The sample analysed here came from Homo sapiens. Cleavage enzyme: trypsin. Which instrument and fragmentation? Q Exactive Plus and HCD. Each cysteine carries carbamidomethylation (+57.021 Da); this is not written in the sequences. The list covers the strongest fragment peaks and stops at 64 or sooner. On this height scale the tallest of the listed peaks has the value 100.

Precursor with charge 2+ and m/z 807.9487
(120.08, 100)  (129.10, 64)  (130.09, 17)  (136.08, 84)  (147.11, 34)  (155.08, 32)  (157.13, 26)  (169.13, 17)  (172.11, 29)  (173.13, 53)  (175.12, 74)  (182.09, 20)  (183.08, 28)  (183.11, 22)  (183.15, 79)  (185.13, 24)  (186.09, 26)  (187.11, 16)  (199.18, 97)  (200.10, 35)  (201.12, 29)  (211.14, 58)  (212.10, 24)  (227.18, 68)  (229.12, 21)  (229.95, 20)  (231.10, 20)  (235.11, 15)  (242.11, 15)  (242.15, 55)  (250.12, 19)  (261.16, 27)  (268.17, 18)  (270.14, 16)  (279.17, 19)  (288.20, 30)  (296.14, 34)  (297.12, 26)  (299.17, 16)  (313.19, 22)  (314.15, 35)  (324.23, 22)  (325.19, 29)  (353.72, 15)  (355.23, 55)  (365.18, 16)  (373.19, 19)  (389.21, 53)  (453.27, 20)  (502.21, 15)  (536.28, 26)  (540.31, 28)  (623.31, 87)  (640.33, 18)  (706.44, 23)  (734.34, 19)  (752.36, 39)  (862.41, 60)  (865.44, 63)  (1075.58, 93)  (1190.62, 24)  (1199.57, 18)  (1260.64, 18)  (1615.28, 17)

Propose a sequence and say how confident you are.
LLQANPILESFGNAK
Probability correct: 99%
Also possible: n/a

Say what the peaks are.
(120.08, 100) [immonium F]  (129.10, 64) [y1-18]  (130.09, 17) [y1-17]  (136.08, 84) [?]  (147.11, 34) [y1]  (155.08, 32) [?]  (157.13, 26) [?]  (169.13, 17) [?]  (172.11, 29) [?]  (173.13, 53) [?]  (175.12, 74) [?]  (182.09, 20) [?]  (183.08, 28) [?]  (183.11, 22) [?]  (183.15, 79) [?]  (185.13, 24) [?]  (186.09, 26) [?]  (187.11, 16) [?]  (199.18, 97) [a2]  (200.10, 35) [?]  (201.12, 29) [y2-17]  (211.14, 58) [?]  (212.10, 24) [?]  (227.18, 68) [b2]  (229.12, 21) [?]  (229.95, 20) [?]  (231.10, 20) [?]  (235.11, 15) [?]  (242.11, 15) [?]  (242.15, 55) [?]  (250.12, 19) [?]  (261.16, 27) [?]  (268.17, 18) [?]  (270.14, 16) [?]  (279.17, 19) [?]  (288.20, 30) [?]  (296.14, 34) [?]  (297.12, 26) [?]  (299.17, 16) [?]  (313.19, 22) [int LQA]  (314.15, 35) [int QAN]  (324.23, 22) [int PIL]  (325.19, 29) [int NPI]  (353.72, 15) [?]  (355.23, 55) [b3]  (365.18, 16) [?]  (373.19, 19) [?]  (389.21, 53) [y4]  (453.27, 20) [int PILE]  (502.21, 15) [?]  (536.28, 26) [y5]  (540.31, 28) [b5]  (623.31, 87) [y6]  (640.33, 18) [?]  (706.44, 23) [?]  (734.34, 19) [y7-18]  (752.36, 39) [y7]  (862.41, 60) [?]  (865.44, 63) [y8]  (1075.58, 93) [y10]  (1190.62, 24) [?]  (1199.57, 18) [?]  (1260.64, 18) [?]  (1615.28, 17) [?]

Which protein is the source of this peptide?
Myosin-10 (MYH10, P35580), residues 218 to 232.

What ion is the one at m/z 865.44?
The peak at m/z 865.44 is the ion y8, which here means the last 8 residues (LESFGNAK), charge 1+.